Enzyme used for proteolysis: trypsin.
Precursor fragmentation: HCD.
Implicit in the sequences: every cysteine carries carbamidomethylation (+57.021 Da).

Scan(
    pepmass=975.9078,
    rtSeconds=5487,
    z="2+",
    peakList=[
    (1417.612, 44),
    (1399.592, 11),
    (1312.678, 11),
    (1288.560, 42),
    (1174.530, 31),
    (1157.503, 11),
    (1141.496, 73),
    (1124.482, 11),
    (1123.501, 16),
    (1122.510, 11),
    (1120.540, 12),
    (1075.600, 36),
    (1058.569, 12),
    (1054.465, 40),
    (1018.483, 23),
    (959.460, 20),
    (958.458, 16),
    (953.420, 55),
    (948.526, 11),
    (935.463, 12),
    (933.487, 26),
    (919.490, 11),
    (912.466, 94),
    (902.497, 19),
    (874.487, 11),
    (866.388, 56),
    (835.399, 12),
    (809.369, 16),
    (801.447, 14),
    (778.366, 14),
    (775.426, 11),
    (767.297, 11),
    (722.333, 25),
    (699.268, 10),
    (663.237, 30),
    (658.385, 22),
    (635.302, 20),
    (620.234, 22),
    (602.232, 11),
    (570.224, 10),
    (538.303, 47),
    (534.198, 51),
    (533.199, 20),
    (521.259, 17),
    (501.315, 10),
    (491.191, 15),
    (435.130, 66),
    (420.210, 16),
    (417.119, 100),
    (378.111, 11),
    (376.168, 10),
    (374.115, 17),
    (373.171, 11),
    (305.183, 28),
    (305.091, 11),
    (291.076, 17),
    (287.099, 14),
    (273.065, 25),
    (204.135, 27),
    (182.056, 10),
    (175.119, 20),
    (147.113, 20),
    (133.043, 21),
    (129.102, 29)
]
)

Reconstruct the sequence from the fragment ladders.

Neutral precursor mass: 1949.801 Da, from m/z 975.9078 at charge 2+.

The y ions, taken from the C-terminus, build up from water plus a proton (19.018):
y1 147.113: +128.095 = K
y2 204.135: +57.022 = G
y3 305.183: +101.048 = T
y4 420.210: +115.027 = D
y5 521.259: +101.049 = T
y6 635.302: +114.043 = N
y7 722.333: +87.031 = S
y8 809.369: +87.036 = S
y9 866.388: +57.019 = G
y10 953.420: +87.032 = S
y11 1054.465: +101.045 = T
y12 1141.496: +87.031 = S
y13 1288.560: +147.064 = F
y14 1417.612: +129.052 = E
Intact peptide (MH+) less the final y ion: 533.20 = a stretch that the mass alone does not identify

In the b series, reading runs from the N-terminus and begins at a proton (1.007):
b? 291.076: +290.069 = a stretch that the mass alone does not identify
b? 378.111: +87.035 = S
b? 435.130: +57.019 = G
b? 534.198: +99.068 = V
b? 663.237: +129.039 = E

Result: (290.069 Da)SGVEFSTSGSSNTDTGK, incomplete where a mass is shown.

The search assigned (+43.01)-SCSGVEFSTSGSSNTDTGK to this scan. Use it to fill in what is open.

- (+43.01)-SC(+57.02): calculated 290.068, observed 290.069
Calculated mass 1949.791 Da; observed 1949.801 Da.

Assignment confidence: 0.99
Peak labels: y1-H2O (129.102); imm. C(cam) (133.043); y1 (147.113); y2 (204.135); b2-H2O (273.065); b2 (291.076); int(CSG) (305.091); y3 (305.183); int(SGVE) (373.171); b3 (378.111); b4-H2O (417.119); y4 (420.210); b4 (435.130); y5 (521.259); b5 (534.198); y6 (635.302); b6 (663.237); y7 (722.333); y8 (809.369); y9 (866.388); y10 (953.420); y11 (1054.465); y12-NH3 (1124.482); y12 (1141.496); y13 (1288.560); y14-H2O (1399.592); y14 (1417.612)